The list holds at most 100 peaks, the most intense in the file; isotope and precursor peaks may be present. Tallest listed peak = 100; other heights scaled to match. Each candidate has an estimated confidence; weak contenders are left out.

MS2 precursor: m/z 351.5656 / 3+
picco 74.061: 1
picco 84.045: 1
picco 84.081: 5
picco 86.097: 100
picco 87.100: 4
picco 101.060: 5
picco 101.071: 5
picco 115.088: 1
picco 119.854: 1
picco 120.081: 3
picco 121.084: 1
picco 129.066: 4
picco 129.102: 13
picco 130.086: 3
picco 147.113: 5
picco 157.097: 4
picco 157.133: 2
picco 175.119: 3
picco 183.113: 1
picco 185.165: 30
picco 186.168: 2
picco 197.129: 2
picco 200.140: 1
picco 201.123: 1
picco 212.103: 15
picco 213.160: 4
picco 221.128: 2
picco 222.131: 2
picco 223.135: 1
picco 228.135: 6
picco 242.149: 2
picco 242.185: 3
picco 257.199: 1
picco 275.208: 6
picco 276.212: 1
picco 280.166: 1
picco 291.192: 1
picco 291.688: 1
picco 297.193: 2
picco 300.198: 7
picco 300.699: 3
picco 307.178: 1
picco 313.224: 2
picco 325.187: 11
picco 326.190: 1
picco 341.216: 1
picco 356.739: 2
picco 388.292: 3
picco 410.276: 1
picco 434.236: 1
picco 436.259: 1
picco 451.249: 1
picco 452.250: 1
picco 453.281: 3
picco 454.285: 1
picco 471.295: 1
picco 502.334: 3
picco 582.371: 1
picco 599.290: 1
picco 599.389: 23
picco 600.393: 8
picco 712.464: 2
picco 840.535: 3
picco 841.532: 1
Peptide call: LVGALPNIKK [0.99]
Explained intensity: 88% | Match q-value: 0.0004 | From protein: Glutathione S-transferase (DPMN_004073, A0A9D4MPN1) | Organism: Dreissena polymorpha | Stretches of unproven order: L1-V2, G3-A4
Identified fragments: 74.061: y1++ | 84.081: imm K-NH3 | 86.097: imm L/I | 87.100: imm L/I M+1 | 101.071: internal-GA-CO | 129.066: internal-GA | 129.102: y1-H2O | 130.086: y1-NH3 | 147.113: y1 | 157.097: internal-VG | 185.165: a2 | 186.168: a2 M+1 | 200.140: internal-NI-CO | 212.103: internal-PN | 213.160: b2 | 228.135: internal-NI | 242.149: internal-GAL | 242.185: a3 | 257.199: y2-H2O | 275.208: y2 | 276.212: y2 M+1 | 300.198: y5++ | 300.699: y5++ M+1 | 313.224: a4 | 325.187: internal-LPN | 326.190: internal-LPN M+1 | 341.216: b4 | 356.739: y6++ | 388.292: y3 | 453.281: internal-PNIK | 454.285: internal-PNIK M+1 | 502.334: y4 | 599.389: y5 | 600.393: y5 M+1 | 712.464: y6 | 840.535: y8 | 841.532: y8 M+1

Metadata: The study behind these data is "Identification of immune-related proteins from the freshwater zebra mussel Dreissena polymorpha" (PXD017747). Organism: Dreissena polymorpha. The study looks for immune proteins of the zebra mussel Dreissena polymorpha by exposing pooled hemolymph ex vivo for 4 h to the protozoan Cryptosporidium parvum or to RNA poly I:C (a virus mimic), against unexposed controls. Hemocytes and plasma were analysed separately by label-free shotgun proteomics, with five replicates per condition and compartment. Proteins were digested with trypsin. Analysis was carried out on Q Exactive HF.